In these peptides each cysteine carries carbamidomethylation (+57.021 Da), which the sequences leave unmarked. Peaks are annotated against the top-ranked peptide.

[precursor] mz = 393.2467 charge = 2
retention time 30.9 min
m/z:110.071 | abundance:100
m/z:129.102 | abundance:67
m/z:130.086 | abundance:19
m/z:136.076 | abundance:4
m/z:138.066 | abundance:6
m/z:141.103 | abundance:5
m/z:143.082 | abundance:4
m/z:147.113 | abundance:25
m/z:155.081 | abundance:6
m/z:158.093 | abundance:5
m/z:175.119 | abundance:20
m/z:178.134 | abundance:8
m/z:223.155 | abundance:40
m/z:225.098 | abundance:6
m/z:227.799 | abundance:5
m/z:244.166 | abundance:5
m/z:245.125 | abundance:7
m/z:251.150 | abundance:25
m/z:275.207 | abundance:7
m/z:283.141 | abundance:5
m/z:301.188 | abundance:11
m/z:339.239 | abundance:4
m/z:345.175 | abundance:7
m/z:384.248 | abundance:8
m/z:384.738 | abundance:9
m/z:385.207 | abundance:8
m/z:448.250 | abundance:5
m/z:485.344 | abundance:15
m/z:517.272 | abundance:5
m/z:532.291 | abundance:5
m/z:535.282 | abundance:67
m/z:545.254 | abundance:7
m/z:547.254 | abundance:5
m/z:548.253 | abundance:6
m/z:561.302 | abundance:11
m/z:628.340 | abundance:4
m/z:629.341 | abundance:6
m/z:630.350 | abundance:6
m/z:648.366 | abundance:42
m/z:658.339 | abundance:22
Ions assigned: y1 +K at 147.113 | y2 +K at 275.207 | y4 +PL at 485.344 | y1-H2O at 129.102 | y1-NH3 at 130.086 | b3-H2O at 283.141 | parent-H2O^2 at 384.248 | parent-NH3^2 at 384.738
First choice: QATPLKK
Conf.: 0.90
Close rivals: none close
Theoretical neutral mass: 784.4807 Da
Mass error: -2.3 ppm
Cleavages seen: 3 of 6

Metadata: This sample is of Mus musculus origin. Proteins were cut into peptides with trypsin. Measured on Orbitrap Exploris 480 (HCD).